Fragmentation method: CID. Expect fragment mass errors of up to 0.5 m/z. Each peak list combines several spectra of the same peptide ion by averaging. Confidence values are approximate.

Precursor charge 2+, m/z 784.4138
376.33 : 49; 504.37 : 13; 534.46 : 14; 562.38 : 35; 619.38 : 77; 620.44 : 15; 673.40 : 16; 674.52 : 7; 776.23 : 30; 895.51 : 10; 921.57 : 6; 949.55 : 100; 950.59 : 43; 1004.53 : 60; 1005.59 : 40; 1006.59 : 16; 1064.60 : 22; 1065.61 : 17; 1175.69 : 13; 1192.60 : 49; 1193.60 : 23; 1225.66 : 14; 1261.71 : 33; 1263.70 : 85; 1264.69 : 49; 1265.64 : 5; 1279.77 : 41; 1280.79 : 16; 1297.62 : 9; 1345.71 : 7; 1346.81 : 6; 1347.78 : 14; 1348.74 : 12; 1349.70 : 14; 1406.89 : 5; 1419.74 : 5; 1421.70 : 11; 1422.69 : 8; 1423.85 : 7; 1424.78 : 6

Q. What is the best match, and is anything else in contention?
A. [iTRAQ8plex]-AQDYLC[Carbamidomethyl]GLAPR (99%)

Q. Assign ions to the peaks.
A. 376.33: b1 | 504.37: b2 | 619.38: b3 | 620.44: b3 M+1 | 673.40: y6 | 674.52: y6 M+1 | 895.51: b5 | 949.55: y8 | 950.59: y8 M+1 | 1064.60: y9 | 1065.61: y9 M+1 | 1175.69: y10-NH3 | 1192.60: y10 | 1193.60: y10 M+1 | 1225.66: b8

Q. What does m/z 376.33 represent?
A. The peak at m/z 376.33 is assigned to b1, which represents the first residue (A), charge 1+.